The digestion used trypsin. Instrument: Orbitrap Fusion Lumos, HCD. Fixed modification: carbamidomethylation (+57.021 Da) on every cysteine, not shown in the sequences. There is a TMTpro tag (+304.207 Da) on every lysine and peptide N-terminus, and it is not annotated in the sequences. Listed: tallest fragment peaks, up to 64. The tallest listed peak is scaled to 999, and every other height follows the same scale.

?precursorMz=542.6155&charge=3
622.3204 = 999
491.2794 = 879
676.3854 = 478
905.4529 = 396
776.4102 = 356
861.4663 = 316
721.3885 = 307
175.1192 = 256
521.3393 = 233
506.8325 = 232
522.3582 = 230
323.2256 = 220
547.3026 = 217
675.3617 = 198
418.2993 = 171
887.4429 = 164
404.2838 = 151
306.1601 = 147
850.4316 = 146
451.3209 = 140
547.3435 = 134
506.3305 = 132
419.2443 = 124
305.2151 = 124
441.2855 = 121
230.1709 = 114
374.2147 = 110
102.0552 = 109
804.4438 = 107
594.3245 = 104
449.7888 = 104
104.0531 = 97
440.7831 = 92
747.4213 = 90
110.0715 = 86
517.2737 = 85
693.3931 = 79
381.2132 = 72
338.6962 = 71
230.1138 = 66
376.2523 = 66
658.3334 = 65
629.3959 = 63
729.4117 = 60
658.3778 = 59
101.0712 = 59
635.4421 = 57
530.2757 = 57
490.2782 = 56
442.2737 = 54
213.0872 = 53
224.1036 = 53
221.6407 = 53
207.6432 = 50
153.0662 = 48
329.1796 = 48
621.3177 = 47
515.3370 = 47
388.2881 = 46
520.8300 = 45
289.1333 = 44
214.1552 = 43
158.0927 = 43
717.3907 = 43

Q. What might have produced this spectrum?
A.
  ADMVETQQLMR (very strong)

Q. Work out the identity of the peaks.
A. 101.07 [imm Q], 102.06 [imm E], 104.05 [imm M], 158.09 [y1-17], 175.12 [y1], 230.11 [internal-TQ], 289.13 [y2-17], 305.22 [whole tag], 306.16 [y2], 376.25 [b1], 419.24 [y3], 491.28 [b2], 530.28 [y4-17], 547.30 [y4], 594.32 [a3], 622.32 [b3], 658.33 [y5-17], 675.36 [y5], 693.39 [a4], 721.39 [b4], 776.41 [y6], 850.43 [b5], 887.44 [y7-18], 905.45 [y7]

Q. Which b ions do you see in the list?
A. b1, b2, b3, b4 and b5.